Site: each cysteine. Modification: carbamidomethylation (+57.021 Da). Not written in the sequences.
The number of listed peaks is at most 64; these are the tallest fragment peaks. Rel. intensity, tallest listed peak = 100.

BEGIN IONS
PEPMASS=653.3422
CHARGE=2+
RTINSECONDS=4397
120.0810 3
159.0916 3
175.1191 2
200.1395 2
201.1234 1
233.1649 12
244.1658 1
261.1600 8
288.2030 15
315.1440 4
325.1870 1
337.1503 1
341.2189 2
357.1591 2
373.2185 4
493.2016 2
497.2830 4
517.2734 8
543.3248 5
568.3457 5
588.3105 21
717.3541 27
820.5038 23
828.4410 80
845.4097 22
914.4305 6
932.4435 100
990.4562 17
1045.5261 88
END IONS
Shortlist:
1. FLLSQEAGGDLR, 0.99
PTMs: none
Molecular formula: C57H92N16O19
Precursor error: -2.0 ppm
Share of listed intensity explained: 67%
Backbone bonds with an ion: 8 of 11
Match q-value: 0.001
Organism: Homo sapiens
Neutral mass: 1304.670 Da
Termini: one end was not made by the enzyme
Residues the ladder does not order: F1-L2, G8-D10
Peak assignments:
175.1191,y1
288.2030,y2
517.2734,y5
588.3105,y6
717.3541,y7
845.4097,y8
932.4435,y9
1045.5261,y10
261.1600,b2
914.4305,y9-H2O
233.1649,a2
201.1234,internal LS
120.0810,immonium F

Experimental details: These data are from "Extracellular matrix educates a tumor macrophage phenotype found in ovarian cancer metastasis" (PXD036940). This sample is of Homo sapiens origin. The study asks whether the tumor extracellular matrix directly educates tumor-associated macrophage phenotypes in ovarian cancer omental metastasis. Patient metastatic tissues were decellularized, and their ECM composition was profiled by ECM-focused proteomics; these profiles were grouped into ECM composition groups and related to disease score and immune cell counts. Monocytes were then cultured on the decellularized tissues. Conditions of this sample: clinical group: ovarian cancer metastasis; extract: ECM enrichment, urea solubilization, trypsin digest. Digestion protease: trypsin. The mass spectrometer was Q Exactive.